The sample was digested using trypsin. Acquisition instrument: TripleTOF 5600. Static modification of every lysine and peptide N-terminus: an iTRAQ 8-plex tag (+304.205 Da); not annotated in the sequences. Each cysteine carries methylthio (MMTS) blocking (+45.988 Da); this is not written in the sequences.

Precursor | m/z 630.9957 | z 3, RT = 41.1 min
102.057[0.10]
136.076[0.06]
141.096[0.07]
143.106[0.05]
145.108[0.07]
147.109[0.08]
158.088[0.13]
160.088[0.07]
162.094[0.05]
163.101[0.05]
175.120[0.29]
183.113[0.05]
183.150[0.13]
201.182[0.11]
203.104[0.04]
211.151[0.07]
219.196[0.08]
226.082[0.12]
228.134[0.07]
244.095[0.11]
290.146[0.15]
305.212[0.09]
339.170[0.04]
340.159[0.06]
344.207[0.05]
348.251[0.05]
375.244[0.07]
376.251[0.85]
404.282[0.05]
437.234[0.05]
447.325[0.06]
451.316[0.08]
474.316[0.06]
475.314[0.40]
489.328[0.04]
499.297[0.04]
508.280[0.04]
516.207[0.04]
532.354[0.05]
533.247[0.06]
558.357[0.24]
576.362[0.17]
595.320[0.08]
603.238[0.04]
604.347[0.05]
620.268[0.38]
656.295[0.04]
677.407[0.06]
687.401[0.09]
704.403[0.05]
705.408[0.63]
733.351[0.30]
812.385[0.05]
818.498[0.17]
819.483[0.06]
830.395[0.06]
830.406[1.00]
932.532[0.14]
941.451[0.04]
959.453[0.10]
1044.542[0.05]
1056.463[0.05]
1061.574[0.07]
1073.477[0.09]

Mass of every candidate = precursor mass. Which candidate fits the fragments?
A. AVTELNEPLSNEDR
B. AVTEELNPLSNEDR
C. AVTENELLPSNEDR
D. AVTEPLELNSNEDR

A, that is, AVTELNEPLSNEDR. Totals of matched b and y ions: 14 for A, 10 for B, 9 for C and 7 for D.

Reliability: 99%
Fragment matches:
175.12: y1
226.08: int(NE-H2O)
228.13: int(LN)
244.10: int(NE)
290.15: y2
305.21: tag ion
348.25: a1
376.25: b1
447.33: a2
475.31: b2
516.21: y4-NH3
558.36: b3-H2O
576.36: b3
603.24: y5-NH3
620.27: y5
687.40: b4-H2O
705.41: b4
733.35: y6
812.39: y7-H2O
818.50: b5
830.41: y7
932.53: b6
941.45: y8-H2O
959.45: y8
1044.54: b7-NH3
1056.46: y9-NH3
1061.57: b7
1073.48: y9